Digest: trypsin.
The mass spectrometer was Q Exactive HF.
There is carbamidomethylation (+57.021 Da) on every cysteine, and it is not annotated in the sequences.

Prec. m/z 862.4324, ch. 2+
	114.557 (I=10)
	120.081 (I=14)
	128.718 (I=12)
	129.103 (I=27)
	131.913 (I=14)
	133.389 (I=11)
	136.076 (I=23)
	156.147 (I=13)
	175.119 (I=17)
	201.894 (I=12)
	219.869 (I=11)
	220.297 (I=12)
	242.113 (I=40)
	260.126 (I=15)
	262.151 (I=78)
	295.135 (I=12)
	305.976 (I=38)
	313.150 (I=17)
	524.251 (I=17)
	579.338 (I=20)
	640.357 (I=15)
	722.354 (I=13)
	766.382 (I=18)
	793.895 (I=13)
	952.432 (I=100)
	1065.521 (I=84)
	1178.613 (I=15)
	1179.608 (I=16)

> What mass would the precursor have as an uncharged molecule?
With 1.00728 as the proton mass, (m/z − 1.00728) × 2 = 1722.850 Da.

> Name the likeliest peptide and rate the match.
SATANTILGEEIFDSR
Probability: 99%

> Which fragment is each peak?
immonium F = 120.081 | y1 = 175.119 | b3-H2O = 242.113 | b3 = 260.126 | y2 = 262.151 | b4-H2O = 313.150 | y4 = 524.251 | y6 = 766.382 | y8 = 952.432 | y9 = 1065.521 | y10 = 1178.613 | y10 isotope = 1179.608